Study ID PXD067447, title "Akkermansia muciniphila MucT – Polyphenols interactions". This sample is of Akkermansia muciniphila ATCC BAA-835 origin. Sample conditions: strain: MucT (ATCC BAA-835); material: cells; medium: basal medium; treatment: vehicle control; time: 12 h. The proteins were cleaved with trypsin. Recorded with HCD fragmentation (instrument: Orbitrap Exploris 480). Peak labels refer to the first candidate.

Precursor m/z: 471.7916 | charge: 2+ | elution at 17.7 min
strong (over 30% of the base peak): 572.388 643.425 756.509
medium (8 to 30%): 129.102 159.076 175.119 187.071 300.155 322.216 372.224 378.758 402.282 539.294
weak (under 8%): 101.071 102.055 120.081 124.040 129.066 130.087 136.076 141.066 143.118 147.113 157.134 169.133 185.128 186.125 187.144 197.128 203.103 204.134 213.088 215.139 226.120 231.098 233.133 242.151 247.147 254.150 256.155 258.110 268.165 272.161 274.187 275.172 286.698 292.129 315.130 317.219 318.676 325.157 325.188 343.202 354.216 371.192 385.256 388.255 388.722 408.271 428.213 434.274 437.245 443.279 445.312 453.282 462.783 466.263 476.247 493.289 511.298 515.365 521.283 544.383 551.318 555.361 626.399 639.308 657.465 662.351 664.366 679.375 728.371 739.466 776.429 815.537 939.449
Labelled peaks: 101.07 = int. AG-CO | 102.06 = Imm-E | 129.07 = int. AG | 157.13 = int. IA-CO | 159.08 = a2 | 175.12 = y1 | 185.13 = int. IA | 187.07 = b2 | 242.15 = int. IAG | 272.16 = a3 | 274.19 = y2 | 286.70 = y5++ | 300.16 = b3 | 322.22 = y6++ | 371.19 = b4 | 378.76 = y7++ | 385.26 = y3-NH3 | 402.28 = y3 | 428.21 = b5 | 434.27 = y8-H2O++ | 443.28 = y8++ | 462.78 = parent-H2O++ | 515.37 = y4 | 555.36 = y5-NH3 | 572.39 = y5 | 626.40 = y6-NH3 | 643.43 = y6 | 756.51 = y7
Peptide: GEIAGLKVR (prob. 0.99)
Mods: none; Calculated monoisotopic mass: 941.5658 Da; Matched intensity: 71%; Bonds covered: 8 of 8; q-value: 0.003; From protein: Chaperone protein DnaK (dnaK, B2UKV6); Neutral mass: 941.569 Da; Order taken from the database: none